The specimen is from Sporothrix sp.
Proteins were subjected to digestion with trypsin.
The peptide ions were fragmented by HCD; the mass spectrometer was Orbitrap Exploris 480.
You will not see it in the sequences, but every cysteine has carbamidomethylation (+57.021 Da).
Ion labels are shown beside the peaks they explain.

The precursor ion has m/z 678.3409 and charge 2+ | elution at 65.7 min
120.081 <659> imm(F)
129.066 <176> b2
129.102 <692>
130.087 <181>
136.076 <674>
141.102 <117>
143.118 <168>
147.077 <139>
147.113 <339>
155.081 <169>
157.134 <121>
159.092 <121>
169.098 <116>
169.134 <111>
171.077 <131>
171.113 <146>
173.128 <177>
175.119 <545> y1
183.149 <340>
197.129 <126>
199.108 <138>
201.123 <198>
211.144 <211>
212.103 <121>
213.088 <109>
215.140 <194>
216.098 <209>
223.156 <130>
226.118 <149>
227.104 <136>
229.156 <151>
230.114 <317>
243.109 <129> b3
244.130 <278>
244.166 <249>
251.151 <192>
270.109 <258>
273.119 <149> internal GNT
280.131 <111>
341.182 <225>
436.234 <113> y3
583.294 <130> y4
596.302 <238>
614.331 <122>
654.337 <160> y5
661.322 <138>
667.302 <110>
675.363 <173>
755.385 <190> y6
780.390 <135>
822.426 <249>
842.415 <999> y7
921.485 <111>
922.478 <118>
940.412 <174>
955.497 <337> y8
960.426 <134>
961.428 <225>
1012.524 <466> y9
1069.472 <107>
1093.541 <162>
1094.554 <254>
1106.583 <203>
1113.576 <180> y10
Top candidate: AGNTGISTAFFNR, 0.99
Monoisotopic mass: 1354.6630 Da
Precursor mass error: +3.2 ppm
Backbone bonds with an ion: 10 of 12
Measured neutral mass: 1354.667 Da
Order not fixed by the main ion series: A1-G2, F11-N12